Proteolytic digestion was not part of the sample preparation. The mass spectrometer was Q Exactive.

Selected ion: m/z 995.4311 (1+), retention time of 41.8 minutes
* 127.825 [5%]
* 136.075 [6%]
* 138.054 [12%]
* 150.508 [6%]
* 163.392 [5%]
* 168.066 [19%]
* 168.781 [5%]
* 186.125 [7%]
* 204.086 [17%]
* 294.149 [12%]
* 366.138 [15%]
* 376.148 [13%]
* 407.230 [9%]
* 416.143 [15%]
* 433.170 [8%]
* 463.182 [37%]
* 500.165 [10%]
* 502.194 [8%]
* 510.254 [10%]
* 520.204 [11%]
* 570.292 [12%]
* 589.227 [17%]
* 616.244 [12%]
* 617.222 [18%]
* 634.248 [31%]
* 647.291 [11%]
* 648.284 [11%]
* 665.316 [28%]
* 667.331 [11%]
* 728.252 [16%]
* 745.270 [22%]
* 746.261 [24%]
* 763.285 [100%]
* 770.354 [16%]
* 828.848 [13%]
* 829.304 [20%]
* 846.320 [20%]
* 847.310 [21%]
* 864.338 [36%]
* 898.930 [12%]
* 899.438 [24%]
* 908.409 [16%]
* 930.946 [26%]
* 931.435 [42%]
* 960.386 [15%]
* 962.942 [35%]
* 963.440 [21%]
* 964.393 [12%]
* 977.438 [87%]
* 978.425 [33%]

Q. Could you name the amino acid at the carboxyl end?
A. Leucine or isoleucine [L/I].

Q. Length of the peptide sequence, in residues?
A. The peptide has 9 residues.

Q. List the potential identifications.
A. SPYDGNETL
Estimated confidence: near certain, 99%

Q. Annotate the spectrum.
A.
- 763.285: b7
- 463.182: b4
- 864.338: b8
- 634.248: b6
- 746.261: b7-NH3
- 847.310: b8-NH3
- 846.320: b8-H2O
- 617.222: b6-NH3
- 416.143: int DGNE
- 376.148: int PYD
- 648.284: y6
- 520.204: b5
- 502.194: b5-H2O
- 433.170: int PYDG
- 136.075: immonium Y

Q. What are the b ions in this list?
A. b4, b5, b6, b7 and b8.

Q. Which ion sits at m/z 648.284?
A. That peak, m/z 648.284, is y6: the last 6 residues (DGNETL), charge 1+.

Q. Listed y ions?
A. y6.